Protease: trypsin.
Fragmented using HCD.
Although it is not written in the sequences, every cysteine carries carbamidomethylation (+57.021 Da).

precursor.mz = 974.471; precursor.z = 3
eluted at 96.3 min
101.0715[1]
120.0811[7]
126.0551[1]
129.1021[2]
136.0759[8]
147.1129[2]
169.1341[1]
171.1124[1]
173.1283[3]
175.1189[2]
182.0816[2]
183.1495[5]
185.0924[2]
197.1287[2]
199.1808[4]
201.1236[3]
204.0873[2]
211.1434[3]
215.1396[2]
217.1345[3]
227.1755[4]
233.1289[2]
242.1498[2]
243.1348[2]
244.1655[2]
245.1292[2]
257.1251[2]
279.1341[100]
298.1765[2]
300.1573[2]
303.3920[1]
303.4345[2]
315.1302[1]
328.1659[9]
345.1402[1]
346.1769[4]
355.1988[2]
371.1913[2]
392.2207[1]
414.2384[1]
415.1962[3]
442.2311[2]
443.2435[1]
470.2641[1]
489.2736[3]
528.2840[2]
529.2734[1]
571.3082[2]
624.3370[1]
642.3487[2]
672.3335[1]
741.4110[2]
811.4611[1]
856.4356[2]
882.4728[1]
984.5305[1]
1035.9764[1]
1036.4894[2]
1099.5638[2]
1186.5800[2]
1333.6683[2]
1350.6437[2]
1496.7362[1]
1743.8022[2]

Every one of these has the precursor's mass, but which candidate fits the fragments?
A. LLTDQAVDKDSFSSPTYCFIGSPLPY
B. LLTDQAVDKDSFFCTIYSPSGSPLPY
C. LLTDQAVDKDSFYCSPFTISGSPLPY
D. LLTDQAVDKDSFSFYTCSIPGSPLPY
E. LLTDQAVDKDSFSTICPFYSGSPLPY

C: LLTDQAVDKDSFYCSPFTISGSPLPY.

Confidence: 99%
Annotated peaks: 182.0816 is y1; 279.1341 is y2; 392.2207 is y3; 489.2736 is y4; 227.1755 is b2; 443.2435 is b4; 571.3082 is b5; 642.3487 is b6; 741.4110 is b7; 856.4356 is b8; 984.5305 is b9; 1099.5638 is b10; 1186.5800 is b11; 1333.6683 is b12; 1496.7362 is b13; 1743.8022 is b15; 624.3370 is b6-H2O; 1035.9764 is b18-H2O 2+; 1036.4894 is b18-NH3 2+; 199.1808 is a2; 171.1124 is internal AV; 173.1283 is internal IS-CO; 183.1495 is internal PL-CO; 185.0924 is internal SP; 197.1287 is internal LT-H2O; 201.1236 is internal IS; 211.1434 is internal PL; 215.1396 is internal LT; 217.1345 is internal PF-CO; 245.1292 is internal PF; 298.1765 is internal SPL; 315.1302 is internal DQA; 328.1659 is internal PFT-H2O; 345.1402 is internal TDQ; 346.1769 is internal PFT; 355.1988 is internal GSPL; 414.2384 is internal AVDK; 101.0715 is Q immonium; 120.0811 is F immonium; 136.0759 is Y immonium